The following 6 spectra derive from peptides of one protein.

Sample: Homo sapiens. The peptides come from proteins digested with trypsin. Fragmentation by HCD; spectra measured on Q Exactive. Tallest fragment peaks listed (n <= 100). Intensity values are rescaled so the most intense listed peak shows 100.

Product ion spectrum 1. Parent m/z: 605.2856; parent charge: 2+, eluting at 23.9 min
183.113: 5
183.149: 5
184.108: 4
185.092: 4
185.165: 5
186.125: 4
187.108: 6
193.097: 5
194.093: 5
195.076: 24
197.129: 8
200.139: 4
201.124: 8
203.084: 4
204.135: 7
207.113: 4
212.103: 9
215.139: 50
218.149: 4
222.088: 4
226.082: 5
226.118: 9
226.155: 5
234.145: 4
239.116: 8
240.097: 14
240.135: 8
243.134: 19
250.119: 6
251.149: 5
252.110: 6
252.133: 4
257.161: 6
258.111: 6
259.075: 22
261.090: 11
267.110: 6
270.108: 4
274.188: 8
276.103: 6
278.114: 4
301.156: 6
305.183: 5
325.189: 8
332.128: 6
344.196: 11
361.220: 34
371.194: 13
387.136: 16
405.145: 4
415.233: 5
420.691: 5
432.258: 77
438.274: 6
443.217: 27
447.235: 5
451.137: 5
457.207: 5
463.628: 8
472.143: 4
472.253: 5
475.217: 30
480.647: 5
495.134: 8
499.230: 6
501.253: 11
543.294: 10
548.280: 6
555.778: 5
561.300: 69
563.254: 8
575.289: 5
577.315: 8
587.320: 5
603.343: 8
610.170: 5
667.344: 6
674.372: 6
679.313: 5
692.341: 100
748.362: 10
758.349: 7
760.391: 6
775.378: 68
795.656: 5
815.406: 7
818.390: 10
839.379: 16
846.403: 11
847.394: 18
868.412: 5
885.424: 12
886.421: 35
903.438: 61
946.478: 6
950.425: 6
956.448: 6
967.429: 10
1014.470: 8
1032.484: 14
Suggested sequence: LEQM[Oxidation]MEASVR
Match probability: 0.98
Explained peaks: 215.139 is a2, 243.134 is b2, 257.161 is y2-NH3, 274.188 is y2, 332.128 is int. MEA, 344.196 is y3-NH3, 361.220 is y3, 371.194 is b3, 387.136 is int. EQM[Oxidation]-H2O, 405.145 is int. EQM[Oxidation], 415.233 is y4-NH3, 432.258 is y4, 475.217 is y8-H2O++, 543.294 is y5-H2O, 561.300 is y5, 692.341 is y6, 775.378 is y7-CH4SO, 839.379 is y7, 903.438 is y8-CH4SO, 967.429 is y8, 1032.484 is y9-CH4SO

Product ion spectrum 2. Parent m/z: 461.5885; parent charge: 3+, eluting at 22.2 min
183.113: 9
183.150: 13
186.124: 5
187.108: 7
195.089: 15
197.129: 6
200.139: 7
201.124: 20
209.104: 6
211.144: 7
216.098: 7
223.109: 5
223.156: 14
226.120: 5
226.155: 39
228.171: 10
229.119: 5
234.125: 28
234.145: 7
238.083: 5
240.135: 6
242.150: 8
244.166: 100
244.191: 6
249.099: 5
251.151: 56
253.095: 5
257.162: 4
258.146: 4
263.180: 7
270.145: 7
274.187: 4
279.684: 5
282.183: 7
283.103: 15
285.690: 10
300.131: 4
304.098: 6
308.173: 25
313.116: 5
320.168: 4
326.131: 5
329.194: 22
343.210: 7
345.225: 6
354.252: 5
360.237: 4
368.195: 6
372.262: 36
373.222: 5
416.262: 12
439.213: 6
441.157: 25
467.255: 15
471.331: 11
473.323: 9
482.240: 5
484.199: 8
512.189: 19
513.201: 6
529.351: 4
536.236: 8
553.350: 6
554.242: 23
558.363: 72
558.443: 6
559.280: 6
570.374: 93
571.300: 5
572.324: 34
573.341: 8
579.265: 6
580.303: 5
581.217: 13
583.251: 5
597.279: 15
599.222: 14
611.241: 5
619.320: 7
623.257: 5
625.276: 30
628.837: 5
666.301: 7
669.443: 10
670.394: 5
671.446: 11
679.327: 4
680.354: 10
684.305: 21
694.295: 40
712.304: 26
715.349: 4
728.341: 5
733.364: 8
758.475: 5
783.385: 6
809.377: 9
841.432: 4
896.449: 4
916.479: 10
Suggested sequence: IHGMDASISVKPK
Match probability: 0.99
Explained peaks: 223.156 is a2, 226.155 is y2-H2O, 244.166 is y2, 251.151 is b2, 279.684 is y5++, 304.098 is int. GMD, 308.173 is b3, 326.131 is int. HGM, 354.252 is y3-H2O, 372.262 is y3, 439.213 is b4, 441.157 is int. HGMD, 471.331 is y4, 536.236 is b5-H2O, 554.242 is b5, 558.363 is y5, 597.279 is a6, 625.276 is b6, 671.446 is y6, 694.295 is b7-H2O, 712.304 is b7, 758.475 is y7

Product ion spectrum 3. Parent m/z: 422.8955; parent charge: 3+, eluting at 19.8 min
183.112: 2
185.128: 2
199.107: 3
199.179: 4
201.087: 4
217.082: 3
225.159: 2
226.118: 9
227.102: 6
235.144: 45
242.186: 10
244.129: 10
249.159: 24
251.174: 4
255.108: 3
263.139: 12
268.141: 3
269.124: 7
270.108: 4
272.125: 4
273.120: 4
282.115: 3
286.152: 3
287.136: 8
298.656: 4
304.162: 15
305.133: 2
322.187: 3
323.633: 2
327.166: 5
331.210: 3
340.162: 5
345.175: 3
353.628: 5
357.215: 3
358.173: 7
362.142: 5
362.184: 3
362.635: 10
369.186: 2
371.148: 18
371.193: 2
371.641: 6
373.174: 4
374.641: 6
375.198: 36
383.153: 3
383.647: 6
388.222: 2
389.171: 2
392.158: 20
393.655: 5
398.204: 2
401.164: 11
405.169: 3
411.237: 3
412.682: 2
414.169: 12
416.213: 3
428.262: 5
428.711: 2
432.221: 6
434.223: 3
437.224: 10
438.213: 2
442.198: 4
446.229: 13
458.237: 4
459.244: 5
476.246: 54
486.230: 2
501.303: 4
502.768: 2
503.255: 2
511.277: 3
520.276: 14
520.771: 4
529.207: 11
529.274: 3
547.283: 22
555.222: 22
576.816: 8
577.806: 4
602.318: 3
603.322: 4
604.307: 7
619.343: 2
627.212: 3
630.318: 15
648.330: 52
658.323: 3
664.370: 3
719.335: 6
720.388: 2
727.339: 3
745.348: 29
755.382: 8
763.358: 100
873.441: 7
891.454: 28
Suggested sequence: VYLKDTATAER
Match probability: 0.99
Explained peaks: 201.087 is int. AE, 217.082 is int. DT, 235.144 is a2, 242.186 is int. LK, 244.129 is int. KD, 263.139 is b2, 286.152 is y2-H2O, 287.136 is y2-NH3, 304.162 is y2, 327.166 is int. KDT-H2O, 345.175 is int. KDT, 357.215 is int. LKD, 358.173 is y3-NH3, 373.174 is y7-H2O++, 375.198 is y3, 416.213 is int. KDTA, 437.224 is y8-H2O++, 446.229 is y8++, 458.237 is y4-H2O, 476.246 is y4, 502.768 is y9++, 520.276 is int. YLKD, 529.274 is y5-H2O, 547.283 is y5, 602.318 is b5-NH3, 619.343 is b5, 630.318 is y6-H2O, 648.330 is y6, 720.388 is b6, 745.348 is y7-H2O, 763.358 is y7, 873.441 is y8-H2O, 891.454 is y8

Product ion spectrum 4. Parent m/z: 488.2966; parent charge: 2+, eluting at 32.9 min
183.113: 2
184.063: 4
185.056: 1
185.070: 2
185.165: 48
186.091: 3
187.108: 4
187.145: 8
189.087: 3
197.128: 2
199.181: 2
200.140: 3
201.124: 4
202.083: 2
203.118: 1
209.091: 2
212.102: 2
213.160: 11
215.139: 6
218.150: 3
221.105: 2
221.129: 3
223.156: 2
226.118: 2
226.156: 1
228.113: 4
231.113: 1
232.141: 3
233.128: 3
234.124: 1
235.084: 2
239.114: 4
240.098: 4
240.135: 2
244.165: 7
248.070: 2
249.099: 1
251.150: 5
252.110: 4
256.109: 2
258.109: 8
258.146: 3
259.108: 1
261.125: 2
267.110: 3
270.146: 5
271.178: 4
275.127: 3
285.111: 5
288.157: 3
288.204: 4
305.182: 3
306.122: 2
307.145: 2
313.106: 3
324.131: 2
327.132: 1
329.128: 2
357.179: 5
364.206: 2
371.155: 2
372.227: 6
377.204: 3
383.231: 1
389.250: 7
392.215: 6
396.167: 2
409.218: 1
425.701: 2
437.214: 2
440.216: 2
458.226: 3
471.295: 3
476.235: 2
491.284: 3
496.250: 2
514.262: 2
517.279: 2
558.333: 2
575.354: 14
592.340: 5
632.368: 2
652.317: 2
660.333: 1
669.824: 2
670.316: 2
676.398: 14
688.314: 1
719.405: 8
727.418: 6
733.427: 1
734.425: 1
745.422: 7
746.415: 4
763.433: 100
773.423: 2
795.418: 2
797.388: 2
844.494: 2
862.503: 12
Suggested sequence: LVSTSVTIR
Match probability: 0.99
Explained peaks: 183.113 is int. VT-H2O, 185.165 is a2, 187.108 is int. VS, 187.145 is int. TI-CO, 189.087 is int. ST, 197.128 is int. TI-H2O, 201.124 is int. VT, 213.160 is b2, 215.139 is int. TI, 270.146 is int. VST-H2O, 271.178 is y2-NH3, 288.157 is int. VST, 288.204 is y2, 372.227 is y3-NH3, 383.231 is b4-H2O, 389.250 is y3, 471.295 is y4-NH3, 575.354 is y5, 676.398 is y6, 745.422 is y7-H2O, 763.433 is y7, 844.494 is y8-H2O, 862.503 is y8

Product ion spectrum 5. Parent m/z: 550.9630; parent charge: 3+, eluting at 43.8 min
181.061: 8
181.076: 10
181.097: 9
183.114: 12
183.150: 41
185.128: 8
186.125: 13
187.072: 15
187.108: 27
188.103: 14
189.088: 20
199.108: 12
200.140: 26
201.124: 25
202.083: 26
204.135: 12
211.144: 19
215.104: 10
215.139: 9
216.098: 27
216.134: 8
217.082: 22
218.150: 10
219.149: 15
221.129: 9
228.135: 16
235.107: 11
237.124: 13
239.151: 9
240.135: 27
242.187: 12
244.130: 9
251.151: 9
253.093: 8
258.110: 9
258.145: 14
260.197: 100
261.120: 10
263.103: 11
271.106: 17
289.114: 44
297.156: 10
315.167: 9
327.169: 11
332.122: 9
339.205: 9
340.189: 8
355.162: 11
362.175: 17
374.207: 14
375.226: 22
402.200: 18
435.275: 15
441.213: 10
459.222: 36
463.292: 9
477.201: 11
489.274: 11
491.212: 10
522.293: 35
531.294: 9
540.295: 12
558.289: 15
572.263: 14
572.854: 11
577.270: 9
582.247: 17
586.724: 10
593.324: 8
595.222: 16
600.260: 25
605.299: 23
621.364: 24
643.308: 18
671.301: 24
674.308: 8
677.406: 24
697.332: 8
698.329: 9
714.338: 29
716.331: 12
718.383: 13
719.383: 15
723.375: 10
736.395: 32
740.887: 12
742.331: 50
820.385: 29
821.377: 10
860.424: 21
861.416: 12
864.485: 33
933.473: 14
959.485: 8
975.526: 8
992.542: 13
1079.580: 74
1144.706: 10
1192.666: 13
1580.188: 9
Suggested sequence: AVSSNISQKDVFDLK
Match probability: 0.99
Explained peaks: 240.135 is b3-H2O, 242.187 is y2-H2O, 258.145 is b3, 260.197 is y2, 271.106 is int. SSN-H2O, 289.114 is int. SSN, 297.156 is int. SNI-H2O, 315.167 is int. SNI, 327.169 is b4-H2O, 362.175 is int. DVF, 375.226 is y3, 402.200 is int. SSNI, 441.213 is b5-H2O, 459.222 is b5, 477.201 is int. DVFD, 522.293 is y4, 531.294 is y9-H2O++, 540.295 is y9++, 621.364 is y5, 718.383 is y6-H2O, 736.395 is y6, 740.887 is y13++, 864.485 is y7, 975.526 is y8-NH3, 992.542 is y8, 1079.580 is y9, 1192.666 is y10

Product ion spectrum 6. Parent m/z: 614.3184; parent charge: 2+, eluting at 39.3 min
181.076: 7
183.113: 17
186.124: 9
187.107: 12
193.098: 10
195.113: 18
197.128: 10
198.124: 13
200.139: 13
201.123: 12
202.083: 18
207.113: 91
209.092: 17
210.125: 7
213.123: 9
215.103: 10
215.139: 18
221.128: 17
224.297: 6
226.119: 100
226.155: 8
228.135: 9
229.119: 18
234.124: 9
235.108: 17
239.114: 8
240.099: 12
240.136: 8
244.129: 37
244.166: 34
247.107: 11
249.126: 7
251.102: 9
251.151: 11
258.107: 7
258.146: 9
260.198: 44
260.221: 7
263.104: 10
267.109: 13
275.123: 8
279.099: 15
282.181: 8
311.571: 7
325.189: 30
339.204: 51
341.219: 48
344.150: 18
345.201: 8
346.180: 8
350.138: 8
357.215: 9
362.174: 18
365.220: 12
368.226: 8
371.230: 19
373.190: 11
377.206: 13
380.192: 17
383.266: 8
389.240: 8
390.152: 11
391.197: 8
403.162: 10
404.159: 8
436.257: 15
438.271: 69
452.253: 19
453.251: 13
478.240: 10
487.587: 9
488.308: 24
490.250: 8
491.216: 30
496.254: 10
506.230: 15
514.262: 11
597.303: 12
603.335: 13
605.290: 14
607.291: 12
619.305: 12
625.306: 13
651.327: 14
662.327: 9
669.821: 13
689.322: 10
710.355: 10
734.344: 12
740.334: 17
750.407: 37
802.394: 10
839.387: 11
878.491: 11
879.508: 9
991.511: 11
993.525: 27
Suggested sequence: AYDKFDVEIK
Match probability: 0.99
Explained peaks: 207.113 is a2, 235.108 is b2, 260.198 is y2, 350.138 is b3, 362.174 is int. FDV, 371.230 is y3-H2O, 389.240 is y3, 391.197 is int. DKF, 488.308 is y4, 491.216 is int. FDVE, 597.303 is a5, 603.335 is y5, 607.291 is b5-H2O, 625.306 is b5, 740.334 is b6, 750.407 is y6, 839.387 is b7, 878.491 is y7, 993.525 is y8

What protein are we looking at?
Intermembrane lipid transfer protein VPS13C (VPS13C, Q709C8).